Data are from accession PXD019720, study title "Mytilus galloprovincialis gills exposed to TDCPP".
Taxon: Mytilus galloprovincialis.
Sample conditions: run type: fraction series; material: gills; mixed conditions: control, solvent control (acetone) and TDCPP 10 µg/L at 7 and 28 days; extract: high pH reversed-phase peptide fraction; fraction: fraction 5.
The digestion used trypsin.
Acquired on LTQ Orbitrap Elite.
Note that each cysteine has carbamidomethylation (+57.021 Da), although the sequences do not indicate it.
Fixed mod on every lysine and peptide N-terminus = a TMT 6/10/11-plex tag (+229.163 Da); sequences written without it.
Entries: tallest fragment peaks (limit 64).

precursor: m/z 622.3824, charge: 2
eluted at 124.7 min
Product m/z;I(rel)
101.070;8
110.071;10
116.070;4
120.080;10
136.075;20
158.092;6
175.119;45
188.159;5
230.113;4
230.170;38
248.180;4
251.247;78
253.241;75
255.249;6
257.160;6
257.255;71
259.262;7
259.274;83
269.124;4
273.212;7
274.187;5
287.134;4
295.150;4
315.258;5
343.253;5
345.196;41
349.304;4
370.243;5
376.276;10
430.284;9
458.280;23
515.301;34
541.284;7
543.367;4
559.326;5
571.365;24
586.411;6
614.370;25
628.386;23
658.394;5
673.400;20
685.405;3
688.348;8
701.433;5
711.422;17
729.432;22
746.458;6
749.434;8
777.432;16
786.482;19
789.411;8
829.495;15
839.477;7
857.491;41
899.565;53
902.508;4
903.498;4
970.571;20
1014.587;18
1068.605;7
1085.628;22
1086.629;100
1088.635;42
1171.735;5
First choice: DILGTQLVR
Conf.: 99%
Modifications: only the fixed ones
Elemental formula: C52[13C]4H99N14[15N]O16
Calculated mass: 1242.7499 Da
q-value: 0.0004
Protein: Cilia- and flagella-associated protein 58 central coiled coil domain-containing protein (MGAL_10B051439, A0A8B6DNA9)
Taxon: Mytilus galloprovincialis
Observed mass: 1242.750 Da
Order taken from the database: none
Annotated peaks: 101.070 -> imm. Q, 158.092 -> y1-NH3, 175.119 -> y1, 230.170 -> cleaved tag, 257.160 -> y2-NH3, 269.124 -> GTQ-H2O internal, 274.187 -> y2, 287.134 -> GTQ internal, 345.196 -> b1, 370.243 -> y3-NH3, 430.284 -> a2, 458.280 -> b2, 543.367 -> a3, 571.365 -> b3, 628.386 -> b4, 673.400 -> y6, 701.433 -> a5, 711.422 -> b5-H2O, 729.432 -> b5, 786.482 -> y7, 829.495 -> a6, 839.477 -> b6-H2O, 857.491 -> b6, 899.565 -> y8, 970.571 -> b7